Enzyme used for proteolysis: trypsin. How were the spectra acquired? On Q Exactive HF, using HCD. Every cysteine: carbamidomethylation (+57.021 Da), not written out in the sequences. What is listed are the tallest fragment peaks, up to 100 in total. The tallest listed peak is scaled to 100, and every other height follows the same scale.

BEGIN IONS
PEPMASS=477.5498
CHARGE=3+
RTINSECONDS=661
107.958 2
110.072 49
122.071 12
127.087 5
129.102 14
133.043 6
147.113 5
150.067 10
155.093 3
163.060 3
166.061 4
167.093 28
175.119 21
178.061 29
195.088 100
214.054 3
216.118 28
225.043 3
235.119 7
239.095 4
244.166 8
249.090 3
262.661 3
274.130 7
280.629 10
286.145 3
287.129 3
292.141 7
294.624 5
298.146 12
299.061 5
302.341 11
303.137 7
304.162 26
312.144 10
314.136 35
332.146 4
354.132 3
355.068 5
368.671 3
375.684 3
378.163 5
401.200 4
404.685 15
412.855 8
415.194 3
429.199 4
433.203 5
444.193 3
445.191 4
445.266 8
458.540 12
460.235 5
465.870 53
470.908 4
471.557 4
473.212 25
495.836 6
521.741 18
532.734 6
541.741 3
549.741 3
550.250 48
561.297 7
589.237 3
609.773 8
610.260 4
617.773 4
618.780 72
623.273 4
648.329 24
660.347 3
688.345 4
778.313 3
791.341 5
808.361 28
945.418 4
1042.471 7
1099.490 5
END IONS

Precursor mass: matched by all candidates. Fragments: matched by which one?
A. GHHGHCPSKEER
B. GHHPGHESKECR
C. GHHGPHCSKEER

Final answer: C, GHHGPHCSKEER.

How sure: firm
Fragment annotation:
  110.072 imm H
  133.043 imm C(cam)
  167.093 a2
  175.119 y1
  195.088 b2
  235.119 internal-PH
  292.141 internal-HGP
  303.137 b6-H2O^2
  304.162 y2
  312.144 b6^2
  314.136 b3-H2O
  332.146 b3
  404.685 y6^2
  412.855 y10^3
  415.194 y3-H2O
  429.199 internal-HHGP
  433.203 y3
  458.540 y11^3
  473.212 y7^2
  521.741 y8^2
  541.741 y9-NH3^2
  550.250 y9^2
  561.297 y4
  609.773 y10-H2O^2
  610.260 y10-NH3^2
  618.780 y10^2
  623.273 b6
  648.329 y5
  791.341 y6-NH3
  808.361 y6
  945.418 y7
  1042.471 y8
  1099.490 y9